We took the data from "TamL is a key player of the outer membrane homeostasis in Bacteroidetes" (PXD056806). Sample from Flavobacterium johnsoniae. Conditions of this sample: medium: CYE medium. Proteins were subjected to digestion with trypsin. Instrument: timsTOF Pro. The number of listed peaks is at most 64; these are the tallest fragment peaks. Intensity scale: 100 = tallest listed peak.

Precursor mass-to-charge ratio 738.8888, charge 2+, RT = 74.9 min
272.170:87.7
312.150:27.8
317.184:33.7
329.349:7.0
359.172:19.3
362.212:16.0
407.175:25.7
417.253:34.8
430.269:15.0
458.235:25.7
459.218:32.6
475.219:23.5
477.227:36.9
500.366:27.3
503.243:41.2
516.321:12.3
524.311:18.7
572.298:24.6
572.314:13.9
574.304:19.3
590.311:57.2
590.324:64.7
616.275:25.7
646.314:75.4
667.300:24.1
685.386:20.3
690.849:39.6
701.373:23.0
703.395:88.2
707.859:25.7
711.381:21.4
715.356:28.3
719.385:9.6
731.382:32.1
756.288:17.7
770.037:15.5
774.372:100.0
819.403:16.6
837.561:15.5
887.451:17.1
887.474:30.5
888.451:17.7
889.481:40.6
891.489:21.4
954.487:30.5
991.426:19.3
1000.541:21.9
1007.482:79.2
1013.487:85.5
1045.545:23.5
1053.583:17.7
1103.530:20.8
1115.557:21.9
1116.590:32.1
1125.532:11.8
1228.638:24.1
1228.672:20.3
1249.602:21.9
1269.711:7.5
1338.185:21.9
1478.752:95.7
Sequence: TFIDLLQSTADPR (0.99)
Elemental formula: C65H105N17O22 | Explained intensity: 34% | Observed mass: 1475.763 Da
Peak identities:
| m/z | ion |
|---|---|
| 272.170 | y_2 |
| 362.212 | b_3 |
| 458.235 | y_4 |
| 459.218 | b_4-H2O |
| 477.227 | b_4 |
| 572.314 | b_5-H2O |
| 590.324 | b_5 |
| 646.314 | y_6 |
| 685.386 | b_6-H2O |
| 703.395 | b_6 |
| 774.372 | y_7 |
| 887.451 | y_8 |
| 888.451 | y_8 iso1 |
| 1000.541 | y_9 |
| 1115.557 | y_10 |
| 1228.638 | y_11 |